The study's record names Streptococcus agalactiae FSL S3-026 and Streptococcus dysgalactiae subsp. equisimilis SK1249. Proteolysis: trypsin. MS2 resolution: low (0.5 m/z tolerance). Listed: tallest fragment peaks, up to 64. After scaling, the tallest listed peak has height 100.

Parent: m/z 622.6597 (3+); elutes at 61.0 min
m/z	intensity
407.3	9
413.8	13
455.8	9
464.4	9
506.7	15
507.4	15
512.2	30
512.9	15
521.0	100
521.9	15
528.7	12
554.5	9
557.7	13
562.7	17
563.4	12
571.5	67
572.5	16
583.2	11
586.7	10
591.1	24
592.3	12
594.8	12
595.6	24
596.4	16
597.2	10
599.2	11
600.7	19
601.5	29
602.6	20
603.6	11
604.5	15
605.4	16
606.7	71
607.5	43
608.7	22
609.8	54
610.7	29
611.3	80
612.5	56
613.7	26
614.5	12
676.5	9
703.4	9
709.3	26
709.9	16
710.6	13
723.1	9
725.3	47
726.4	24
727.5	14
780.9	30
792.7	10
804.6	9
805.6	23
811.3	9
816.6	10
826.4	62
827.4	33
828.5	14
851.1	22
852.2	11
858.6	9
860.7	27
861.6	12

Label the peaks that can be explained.
y3 +IM[+15.9949]K 407.3, y6 +GNF 725.3, y7 +T 826.4, b8++ 464.4, b9++ +L 521.0, b10++ +T 571.5, b15++ 860.7, y6 isotope 726.4, y7 isotope 827.4

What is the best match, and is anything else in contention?
TYGHIIQNLTGNFIM[+15.9949]K - 95%

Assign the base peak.
At m/z 521.0 the ion is b9++, which denotes the first 9 residues (TYGHIIQNL), charge 2+.